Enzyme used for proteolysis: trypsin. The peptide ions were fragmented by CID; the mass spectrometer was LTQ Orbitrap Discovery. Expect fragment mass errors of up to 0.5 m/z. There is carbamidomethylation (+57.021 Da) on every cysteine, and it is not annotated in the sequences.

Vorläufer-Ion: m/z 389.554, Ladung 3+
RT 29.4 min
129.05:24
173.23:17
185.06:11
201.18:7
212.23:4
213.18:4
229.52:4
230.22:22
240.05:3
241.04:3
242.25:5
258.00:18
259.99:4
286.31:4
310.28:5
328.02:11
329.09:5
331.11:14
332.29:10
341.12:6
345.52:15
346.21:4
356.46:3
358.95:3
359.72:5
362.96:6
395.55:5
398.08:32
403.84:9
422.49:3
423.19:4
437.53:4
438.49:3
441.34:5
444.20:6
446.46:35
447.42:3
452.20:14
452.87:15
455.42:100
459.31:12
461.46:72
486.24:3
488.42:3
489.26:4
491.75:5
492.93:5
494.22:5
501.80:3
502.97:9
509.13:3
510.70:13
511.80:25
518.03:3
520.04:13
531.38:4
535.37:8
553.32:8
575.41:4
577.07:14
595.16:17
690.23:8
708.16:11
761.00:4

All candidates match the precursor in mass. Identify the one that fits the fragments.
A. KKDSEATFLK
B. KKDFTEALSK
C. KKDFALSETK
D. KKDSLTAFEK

The answer is D. Count the b and y ions that match: 9 for A, 7 for B, 8 for C and 14 for D.

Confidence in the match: secure
Assigned peaks:
y3	423.19
y4	494.22
y5	595.16
y6	708.16
y7^2	398.08
y8^2	455.42
y9^2	520.04
b4	459.31
b4^2	230.22
b8^2	446.46
y2-H2O	258.00
b2^2 or y1-H2O	129.05
b9^2 or y9-H2O^2	510.70